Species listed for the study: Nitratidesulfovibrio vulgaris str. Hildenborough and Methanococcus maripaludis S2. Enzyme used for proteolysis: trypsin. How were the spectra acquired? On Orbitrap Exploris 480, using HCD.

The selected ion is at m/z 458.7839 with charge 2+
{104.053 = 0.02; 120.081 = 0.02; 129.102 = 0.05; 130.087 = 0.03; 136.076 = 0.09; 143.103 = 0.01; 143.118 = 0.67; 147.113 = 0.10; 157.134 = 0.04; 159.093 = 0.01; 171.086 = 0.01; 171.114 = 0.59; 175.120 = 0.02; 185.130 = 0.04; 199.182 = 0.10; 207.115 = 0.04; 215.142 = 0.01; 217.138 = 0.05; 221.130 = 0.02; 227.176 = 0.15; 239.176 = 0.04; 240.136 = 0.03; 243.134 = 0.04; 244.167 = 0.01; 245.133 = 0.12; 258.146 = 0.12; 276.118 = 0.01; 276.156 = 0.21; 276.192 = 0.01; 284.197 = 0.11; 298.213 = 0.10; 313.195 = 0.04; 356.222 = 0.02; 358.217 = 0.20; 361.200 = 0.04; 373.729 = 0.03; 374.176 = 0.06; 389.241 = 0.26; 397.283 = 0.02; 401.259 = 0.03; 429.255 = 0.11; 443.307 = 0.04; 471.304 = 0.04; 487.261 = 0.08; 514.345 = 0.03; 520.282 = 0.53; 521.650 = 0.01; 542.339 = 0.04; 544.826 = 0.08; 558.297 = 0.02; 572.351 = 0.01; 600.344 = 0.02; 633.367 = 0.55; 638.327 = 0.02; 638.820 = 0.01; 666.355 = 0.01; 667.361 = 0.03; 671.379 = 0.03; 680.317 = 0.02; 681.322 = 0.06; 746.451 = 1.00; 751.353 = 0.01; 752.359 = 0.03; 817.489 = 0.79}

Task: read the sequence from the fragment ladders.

Precursor at m/z 458.7839 and 2+, hence neutral mass 915.553 Da.

Beginning at water plus a proton (19.018), read the y ions from the C-terminus:
y1 147.113: +128.095 = K
y2 276.156: +129.043 = E
y3 389.241: +113.085 = L/I
y4 520.282: +131.041 = M
y5 633.367: +113.085 = L/I
y6 746.451: +113.084 = L/I
y7 817.489: +71.038 = A
MH+ exceeds the last y ion by 99.07, corresponding to V

Reading from the N-terminal end, the b series starts at a proton (1.007):
b2 171.114: +170.107 = a gap (could be A + V, or G + L/I, in either order)
b3 284.197: +113.083 = L/I
b4 397.283: +113.086 = L/I

Answer: the peptide is VALLMIEK, with calculated mass 915.546 Da. The mass differences alone cannot distinguish L from I.

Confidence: 99%
Fragment annotation:
746.451  y6
817.489  y7
143.118  a2
171.114  b2
633.367  y5
520.282  y4
389.241  y3
276.156  y2
358.217  internal LLM
227.176  internal LL
258.146  y2-H2O
245.133  internal LM
429.255  internal ALLM
284.197  b3
199.182  internal LL-CO
298.213  internal ALL
147.113  y1
487.261  internal LMIE
374.176  internal MIE
217.138  internal LM-CO
129.102  y1-H2O
157.134  internal AL-CO
185.130  internal AL
471.304  internal LLMI
243.134  internal IE
373.729  y6(2+)
130.087  y1-NH3
104.053  imm(M)
397.283  b4
215.142  internal IE-CO